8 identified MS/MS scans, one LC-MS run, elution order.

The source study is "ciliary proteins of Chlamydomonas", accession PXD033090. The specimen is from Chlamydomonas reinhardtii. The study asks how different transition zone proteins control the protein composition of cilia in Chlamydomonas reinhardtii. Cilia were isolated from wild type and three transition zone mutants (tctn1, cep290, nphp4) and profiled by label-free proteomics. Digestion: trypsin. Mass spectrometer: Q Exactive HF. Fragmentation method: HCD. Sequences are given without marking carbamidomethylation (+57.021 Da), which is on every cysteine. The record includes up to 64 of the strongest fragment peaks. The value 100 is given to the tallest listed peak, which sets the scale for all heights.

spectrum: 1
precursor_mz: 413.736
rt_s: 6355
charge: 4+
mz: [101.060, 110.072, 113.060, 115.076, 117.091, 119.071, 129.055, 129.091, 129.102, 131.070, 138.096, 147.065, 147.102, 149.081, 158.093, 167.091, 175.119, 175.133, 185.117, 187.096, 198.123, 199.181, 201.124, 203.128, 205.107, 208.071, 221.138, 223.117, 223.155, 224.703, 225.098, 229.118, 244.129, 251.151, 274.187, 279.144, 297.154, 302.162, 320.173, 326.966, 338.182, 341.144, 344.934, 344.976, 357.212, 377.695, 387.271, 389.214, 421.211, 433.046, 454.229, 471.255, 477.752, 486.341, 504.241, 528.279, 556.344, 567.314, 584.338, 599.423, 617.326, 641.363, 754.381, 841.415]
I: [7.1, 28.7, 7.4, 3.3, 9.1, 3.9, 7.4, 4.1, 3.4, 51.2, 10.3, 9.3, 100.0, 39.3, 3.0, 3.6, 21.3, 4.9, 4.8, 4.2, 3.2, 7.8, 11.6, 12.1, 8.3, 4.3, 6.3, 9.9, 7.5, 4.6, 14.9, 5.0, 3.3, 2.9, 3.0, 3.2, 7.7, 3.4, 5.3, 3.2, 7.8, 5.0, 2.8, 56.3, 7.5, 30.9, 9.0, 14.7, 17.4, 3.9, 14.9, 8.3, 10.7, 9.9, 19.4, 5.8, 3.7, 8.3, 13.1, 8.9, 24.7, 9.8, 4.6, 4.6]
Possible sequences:
1) KDINLILSHIDVDR via the M+1 peak | 0.99
Ions assigned:
m/z 110.072: Imm-H
m/z 158.093: y1-17
m/z 175.119: y1
m/z 244.129: b2
m/z 320.173: internal LSH-18
m/z 338.182: internal LSH
m/z 357.212: b3
m/z 377.695: y6^2
m/z 389.214: y3
m/z 421.211: y7^2
m/z 454.229: b4-17
m/z 471.255: b4
m/z 477.752: y8^2
m/z 504.241: y4
m/z 556.344: a5
m/z 567.314: b5-17
m/z 584.338: b5
m/z 617.326: y5
m/z 754.381: y6
m/z 841.415: y7

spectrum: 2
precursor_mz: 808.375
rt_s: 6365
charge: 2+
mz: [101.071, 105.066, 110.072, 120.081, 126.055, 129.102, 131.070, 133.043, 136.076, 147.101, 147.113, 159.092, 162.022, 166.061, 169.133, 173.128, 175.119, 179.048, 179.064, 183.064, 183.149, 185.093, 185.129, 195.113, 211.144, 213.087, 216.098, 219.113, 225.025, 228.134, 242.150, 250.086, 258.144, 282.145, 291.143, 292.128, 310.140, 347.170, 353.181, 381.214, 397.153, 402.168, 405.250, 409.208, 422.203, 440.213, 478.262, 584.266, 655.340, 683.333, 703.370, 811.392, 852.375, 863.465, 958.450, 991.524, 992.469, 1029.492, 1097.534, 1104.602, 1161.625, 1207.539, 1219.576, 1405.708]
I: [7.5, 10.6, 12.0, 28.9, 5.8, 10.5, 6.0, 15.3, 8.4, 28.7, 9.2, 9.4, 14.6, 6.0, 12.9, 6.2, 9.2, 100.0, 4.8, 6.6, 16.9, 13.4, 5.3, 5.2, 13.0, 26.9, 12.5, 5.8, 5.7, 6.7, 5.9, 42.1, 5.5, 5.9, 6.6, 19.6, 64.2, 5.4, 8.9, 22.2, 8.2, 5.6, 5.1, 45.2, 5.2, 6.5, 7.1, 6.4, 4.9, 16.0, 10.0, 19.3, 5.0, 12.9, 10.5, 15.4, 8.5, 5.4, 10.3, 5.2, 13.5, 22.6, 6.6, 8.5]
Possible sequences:
1) DPPVPPSASSGVQFAC | 0.90
Ions assigned:
m/z 101.071: Imm-Q
m/z 120.081: Imm-F
m/z 133.043: Imm-C(cam)
m/z 179.048: y1
m/z 185.093: a2
m/z 195.113: internal PP
m/z 213.087: b2
m/z 219.113: internal FA
m/z 228.134: internal VQ
m/z 250.086: y2
m/z 282.145: a3
m/z 292.128: b3-18
m/z 310.140: b3
m/z 347.170: internal QFA
m/z 353.181: internal PPSA
m/z 381.214: a4
m/z 397.153: y3
m/z 409.208: b4
m/z 440.213: internal PPSAS
m/z 478.262: internal PVPPS
m/z 992.469: b11
m/z 1207.539: y12

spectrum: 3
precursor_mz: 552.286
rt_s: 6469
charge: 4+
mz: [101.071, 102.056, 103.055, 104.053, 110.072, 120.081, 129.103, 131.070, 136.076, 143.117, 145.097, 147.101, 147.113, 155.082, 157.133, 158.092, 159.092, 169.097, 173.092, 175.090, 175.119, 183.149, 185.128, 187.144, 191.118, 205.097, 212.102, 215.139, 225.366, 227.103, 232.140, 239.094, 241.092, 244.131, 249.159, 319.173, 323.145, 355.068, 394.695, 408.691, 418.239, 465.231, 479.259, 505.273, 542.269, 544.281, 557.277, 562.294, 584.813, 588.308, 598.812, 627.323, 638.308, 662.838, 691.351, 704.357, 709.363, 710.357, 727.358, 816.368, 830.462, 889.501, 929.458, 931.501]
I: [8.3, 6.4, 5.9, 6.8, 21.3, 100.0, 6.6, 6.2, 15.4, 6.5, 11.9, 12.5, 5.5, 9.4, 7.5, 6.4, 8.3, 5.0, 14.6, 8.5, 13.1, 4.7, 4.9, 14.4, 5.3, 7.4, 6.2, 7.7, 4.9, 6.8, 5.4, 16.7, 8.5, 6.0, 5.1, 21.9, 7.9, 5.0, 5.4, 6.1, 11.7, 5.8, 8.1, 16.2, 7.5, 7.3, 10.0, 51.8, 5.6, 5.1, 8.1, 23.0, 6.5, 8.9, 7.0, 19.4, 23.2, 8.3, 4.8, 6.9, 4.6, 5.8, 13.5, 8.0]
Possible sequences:
1) GQHAGLDHLPGLGATAFGSVSGR via the M+1 peak | 0.99
Protein match: Uncharacterized protein (CHLRE_03g156700v5, A0A2K3DW27); Residues: 1580-1602; Protein's organism: Chlamydomonas reinhardtii
Ions assigned:
m/z 101.071: Imm-Q
m/z 110.072: Imm-H
m/z 120.081: Imm-F
m/z 145.097: internal AT-28
m/z 155.082: internal PG
m/z 158.092: a2
m/z 173.092: internal AT
m/z 175.119: y1
m/z 205.097: internal FG
m/z 232.140: y2
m/z 244.131: internal ATA
m/z 319.173: y3
m/z 323.145: b3
m/z 408.691: b8^2
m/z 418.239: y4
m/z 465.231: b9^2
m/z 479.259: internal LDHL
m/z 505.273: y5
m/z 542.269: b11^2
m/z 544.281: y6-18
m/z 562.294: y6
m/z 598.812: b12^2
m/z 627.323: b13^2
m/z 662.838: b14^2
m/z 691.351: y7-18
m/z 704.357: b15-18^2
m/z 709.363: y7
m/z 816.368: b8
m/z 929.458: b9

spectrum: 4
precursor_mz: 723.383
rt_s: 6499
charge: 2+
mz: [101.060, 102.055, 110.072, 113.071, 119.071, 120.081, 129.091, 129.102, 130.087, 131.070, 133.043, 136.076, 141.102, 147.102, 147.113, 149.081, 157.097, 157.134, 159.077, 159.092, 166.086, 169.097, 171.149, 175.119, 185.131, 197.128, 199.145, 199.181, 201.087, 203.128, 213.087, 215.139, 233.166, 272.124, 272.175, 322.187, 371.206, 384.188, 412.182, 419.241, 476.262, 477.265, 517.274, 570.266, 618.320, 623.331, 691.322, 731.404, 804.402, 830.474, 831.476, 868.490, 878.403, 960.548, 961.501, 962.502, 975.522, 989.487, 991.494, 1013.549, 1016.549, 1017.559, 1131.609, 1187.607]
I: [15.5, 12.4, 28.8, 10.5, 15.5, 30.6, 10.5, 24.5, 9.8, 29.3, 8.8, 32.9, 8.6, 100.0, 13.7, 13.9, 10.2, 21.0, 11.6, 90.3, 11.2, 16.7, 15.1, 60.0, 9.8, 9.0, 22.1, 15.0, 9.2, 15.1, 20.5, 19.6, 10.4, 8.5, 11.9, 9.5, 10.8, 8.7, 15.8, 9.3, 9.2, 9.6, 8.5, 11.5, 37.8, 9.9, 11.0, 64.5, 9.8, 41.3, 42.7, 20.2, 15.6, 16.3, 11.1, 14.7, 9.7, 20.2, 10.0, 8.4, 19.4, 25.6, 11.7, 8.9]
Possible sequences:
1) VGTGNWVITLNDR via the M+1 peak | 0.99
Ions assigned:
m/z 129.102: a2
m/z 157.097: b2
m/z 159.092: Imm-W
m/z 175.119: y1
m/z 412.182: b5-17
m/z 517.274: y4
m/z 618.320: y5
m/z 731.404: y6
m/z 830.474: y7
m/z 831.476: y7 isotope
m/z 1016.549: y8
m/z 1017.559: y8 isotope
m/z 1187.607: y10

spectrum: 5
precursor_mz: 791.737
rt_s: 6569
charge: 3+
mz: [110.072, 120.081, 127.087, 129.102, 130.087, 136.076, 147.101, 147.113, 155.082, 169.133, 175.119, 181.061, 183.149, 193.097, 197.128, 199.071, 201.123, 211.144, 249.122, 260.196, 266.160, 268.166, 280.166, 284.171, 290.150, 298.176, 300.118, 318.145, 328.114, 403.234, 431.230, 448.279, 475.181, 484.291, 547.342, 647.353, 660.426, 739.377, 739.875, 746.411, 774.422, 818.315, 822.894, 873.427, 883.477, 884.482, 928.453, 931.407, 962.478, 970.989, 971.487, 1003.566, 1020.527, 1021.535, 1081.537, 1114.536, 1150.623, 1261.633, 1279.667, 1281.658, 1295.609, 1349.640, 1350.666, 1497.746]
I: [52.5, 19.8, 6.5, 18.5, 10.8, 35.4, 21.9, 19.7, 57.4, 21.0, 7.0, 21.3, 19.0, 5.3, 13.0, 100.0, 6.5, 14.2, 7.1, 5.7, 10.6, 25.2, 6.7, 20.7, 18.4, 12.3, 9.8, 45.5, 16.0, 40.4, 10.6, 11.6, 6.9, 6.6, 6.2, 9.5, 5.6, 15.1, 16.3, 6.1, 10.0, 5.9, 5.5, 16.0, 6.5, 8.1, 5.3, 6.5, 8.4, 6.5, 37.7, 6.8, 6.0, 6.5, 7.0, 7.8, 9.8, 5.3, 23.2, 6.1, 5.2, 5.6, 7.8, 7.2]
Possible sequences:
1) LPGYPVTFFAEEHHVYSLHK via the M+2 peak | 0.99
Protein match: Nephrocystin 3-like N-terminal domain-containing protein (CHLRE_01g039500v5, A0A2K3E799); Residues: 651-670; Protein's organism: Chlamydomonas reinhardtii
Ions assigned:
m/z 110.072: Imm-H
m/z 120.081: Imm-F
m/z 129.102: y1-18
m/z 130.087: y1-17
m/z 136.076: Imm-Y
m/z 147.113: y1
m/z 183.149: a2
m/z 211.144: b2
m/z 266.160: y2-18
m/z 268.166: b3
m/z 280.166: internal PVT-18
m/z 284.171: y2
m/z 298.176: internal PVT
m/z 318.145: internal PGY
m/z 403.234: a4
m/z 431.230: b4
m/z 484.291: y4
m/z 647.353: y5
m/z 739.875: y12-18^2
m/z 746.411: y6
m/z 883.477: y7
m/z 884.482: y7 isotope
m/z 962.478: y16-17^2
m/z 970.989: y16^2
m/z 971.487: y16^2 isotope
m/z 1020.527: y8
m/z 1021.535: y8 isotope
m/z 1349.640: y11

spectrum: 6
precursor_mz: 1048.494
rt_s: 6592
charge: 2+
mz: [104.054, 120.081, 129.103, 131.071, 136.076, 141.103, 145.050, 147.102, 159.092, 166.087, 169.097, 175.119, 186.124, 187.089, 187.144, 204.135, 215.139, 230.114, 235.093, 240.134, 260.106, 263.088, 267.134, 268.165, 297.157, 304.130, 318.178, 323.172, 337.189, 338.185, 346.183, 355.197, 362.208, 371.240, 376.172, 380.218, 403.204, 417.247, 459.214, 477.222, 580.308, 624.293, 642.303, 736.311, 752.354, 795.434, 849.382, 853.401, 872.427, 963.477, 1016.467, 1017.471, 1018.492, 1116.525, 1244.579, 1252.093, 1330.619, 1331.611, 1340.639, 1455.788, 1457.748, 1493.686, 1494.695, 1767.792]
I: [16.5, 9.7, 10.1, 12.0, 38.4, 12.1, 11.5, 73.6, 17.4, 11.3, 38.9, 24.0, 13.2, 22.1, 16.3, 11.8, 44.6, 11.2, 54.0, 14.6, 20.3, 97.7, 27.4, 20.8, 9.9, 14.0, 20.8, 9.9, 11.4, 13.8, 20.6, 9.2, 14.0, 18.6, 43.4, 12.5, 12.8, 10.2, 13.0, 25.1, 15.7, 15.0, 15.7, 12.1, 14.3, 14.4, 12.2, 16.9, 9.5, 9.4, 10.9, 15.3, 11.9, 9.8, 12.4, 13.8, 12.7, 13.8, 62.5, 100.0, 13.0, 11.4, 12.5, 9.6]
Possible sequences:
1) GTYTWGVSGAVYTGDYVNGK via the M+1 peak | 0.90
Protein match: Radial spoke protein 10 (RSP10, Q27YU4); Residues: 61-80; Protein's organism: Chlamydomonas reinhardtii
Ions assigned:
m/z 129.103: y1-18
m/z 136.076: Imm-Y
m/z 159.092: Imm-W
m/z 186.124: y2-18
m/z 204.135: y2
m/z 304.130: b3-18
m/z 318.178: y3
m/z 417.247: y4
m/z 580.308: y5
m/z 752.354: y7
m/z 853.401: y8
m/z 1016.467: y9
m/z 1017.471: y9 isotope
m/z 1330.619: y13
m/z 1331.611: y13 isotope

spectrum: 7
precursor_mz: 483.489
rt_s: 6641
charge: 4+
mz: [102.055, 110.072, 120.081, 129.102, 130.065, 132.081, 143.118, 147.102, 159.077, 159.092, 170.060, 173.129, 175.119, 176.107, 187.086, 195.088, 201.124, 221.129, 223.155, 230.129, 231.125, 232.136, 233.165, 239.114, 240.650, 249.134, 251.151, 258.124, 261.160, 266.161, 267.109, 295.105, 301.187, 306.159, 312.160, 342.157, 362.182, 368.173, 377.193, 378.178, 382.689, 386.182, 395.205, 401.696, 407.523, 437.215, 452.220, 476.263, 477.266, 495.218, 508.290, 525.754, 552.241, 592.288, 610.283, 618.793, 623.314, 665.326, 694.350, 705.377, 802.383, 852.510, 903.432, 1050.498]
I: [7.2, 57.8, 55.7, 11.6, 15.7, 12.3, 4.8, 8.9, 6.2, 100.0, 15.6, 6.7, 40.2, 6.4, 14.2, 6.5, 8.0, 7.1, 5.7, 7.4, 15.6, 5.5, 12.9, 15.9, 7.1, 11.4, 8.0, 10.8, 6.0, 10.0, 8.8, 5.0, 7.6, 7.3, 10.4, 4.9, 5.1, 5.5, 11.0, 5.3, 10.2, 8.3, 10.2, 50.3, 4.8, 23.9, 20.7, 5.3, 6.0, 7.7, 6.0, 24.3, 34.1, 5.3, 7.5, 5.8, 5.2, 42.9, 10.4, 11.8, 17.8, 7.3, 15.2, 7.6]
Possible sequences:
1) KHELDAWFTHLDFDR via the M+1 peak | 0.99
Protein match: Uncharacterized protein (CHLRE_06g283100v5, A8J250); Residues: 80-94; Protein's organism: Chlamydomonas reinhardtii
Ions assigned:
m/z 102.055: Imm-E
m/z 110.072: Imm-H
m/z 120.081: Imm-F
m/z 159.092: Imm-W
m/z 175.119: y1
m/z 223.155: internal HL-28
m/z 230.129: internal AW-28
m/z 239.114: internal TH
m/z 249.134: b2-17
m/z 251.151: internal HL
m/z 258.124: internal AW
m/z 266.161: b2
m/z 267.109: internal HE
m/z 312.160: b5^2
m/z 368.173: internal FTH-18
m/z 377.193: b3-18
m/z 378.178: b3-17
m/z 386.182: internal FTH
m/z 395.205: b3
m/z 401.696: y6^2
m/z 437.215: y3
m/z 452.220: y7^2
m/z 495.218: internal HELD
m/z 508.290: b4
m/z 525.754: y8^2
m/z 552.241: y4
m/z 610.283: y9-17^2
m/z 618.793: y9^2
m/z 623.314: b5
m/z 665.326: y5
m/z 694.350: b6
m/z 802.383: y6
m/z 903.432: y7
m/z 1050.498: y8

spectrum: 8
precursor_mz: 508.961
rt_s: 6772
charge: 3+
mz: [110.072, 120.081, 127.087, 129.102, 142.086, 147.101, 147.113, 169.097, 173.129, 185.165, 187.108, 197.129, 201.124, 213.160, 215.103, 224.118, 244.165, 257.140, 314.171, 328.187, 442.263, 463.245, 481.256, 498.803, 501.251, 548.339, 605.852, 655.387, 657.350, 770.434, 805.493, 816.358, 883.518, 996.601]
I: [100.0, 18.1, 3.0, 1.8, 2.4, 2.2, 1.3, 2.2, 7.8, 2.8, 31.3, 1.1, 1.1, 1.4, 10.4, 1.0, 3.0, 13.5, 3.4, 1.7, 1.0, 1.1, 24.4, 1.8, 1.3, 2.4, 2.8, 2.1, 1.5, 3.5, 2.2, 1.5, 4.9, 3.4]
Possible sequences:
1) DVVDVLLLRPCPK via the M+1 peak | 0.99
Protein match: MIR domain-containing protein (CHLRE_16g665450v5, A0A2K3CTW4); Residues: 1653-1665; Protein's organism: Chlamydomonas reinhardtii
Ions assigned:
m/z 129.102: y1-18
m/z 147.113: y1
m/z 187.108: a2
m/z 215.103: b2
m/z 244.165: y2
m/z 314.171: b3
m/z 328.187: internal DVL
m/z 442.263: y7^2
m/z 498.803: y8^2
m/z 501.251: y4
m/z 548.339: y9^2
m/z 605.852: y10^2
m/z 655.387: y11^2
m/z 657.350: y5
m/z 770.434: y6
m/z 883.518: y7
m/z 996.601: y8